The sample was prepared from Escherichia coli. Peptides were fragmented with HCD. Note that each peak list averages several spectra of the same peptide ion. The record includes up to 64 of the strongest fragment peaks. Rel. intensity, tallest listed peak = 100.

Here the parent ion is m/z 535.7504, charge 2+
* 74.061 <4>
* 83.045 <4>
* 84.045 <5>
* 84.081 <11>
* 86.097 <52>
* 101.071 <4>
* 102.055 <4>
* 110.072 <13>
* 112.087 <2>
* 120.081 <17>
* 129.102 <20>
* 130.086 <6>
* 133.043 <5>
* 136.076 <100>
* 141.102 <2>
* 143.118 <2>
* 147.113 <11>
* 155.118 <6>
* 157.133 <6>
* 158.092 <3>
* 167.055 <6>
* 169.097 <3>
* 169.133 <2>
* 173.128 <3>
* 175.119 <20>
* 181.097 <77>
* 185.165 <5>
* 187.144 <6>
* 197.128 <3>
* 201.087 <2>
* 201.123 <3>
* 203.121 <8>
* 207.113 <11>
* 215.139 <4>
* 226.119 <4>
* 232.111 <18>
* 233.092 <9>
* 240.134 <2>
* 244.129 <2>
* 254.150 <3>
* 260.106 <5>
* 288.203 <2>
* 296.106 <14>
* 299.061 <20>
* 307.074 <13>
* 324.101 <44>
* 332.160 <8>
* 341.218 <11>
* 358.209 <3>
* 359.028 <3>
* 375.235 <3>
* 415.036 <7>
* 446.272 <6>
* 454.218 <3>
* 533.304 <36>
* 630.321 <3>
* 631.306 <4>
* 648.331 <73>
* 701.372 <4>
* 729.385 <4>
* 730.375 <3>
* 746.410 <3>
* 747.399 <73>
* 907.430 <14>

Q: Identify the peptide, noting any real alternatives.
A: YC(cam)VN(deam)SASLR 99%

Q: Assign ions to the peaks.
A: 86.097 Imm-L/I, 112.087 Imm-R-NH3, 133.043 Imm-C(cam), 136.076 Imm-Y, 158.092 y1-NH3, 173.128 int(SL-CO), 175.119 y1, 201.123 int(SL), 232.111 int(C(cam)V-CO), 260.106 int(C(cam)V), 288.203 y2, 296.106 a2, 324.101 b2, 358.209 y3-NH3, 375.235 y3, 446.272 y4, 454.218 y8 2+, 533.304 y5, 630.321 y6-H2O, 631.306 y6-NH3, 648.331 y6, 729.385 y7-H2O, 730.375 y7-NH3, 747.399 y7, 907.430 y8

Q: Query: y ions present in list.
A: y1, y2, y3, y4, y5, y6, y7 and y8.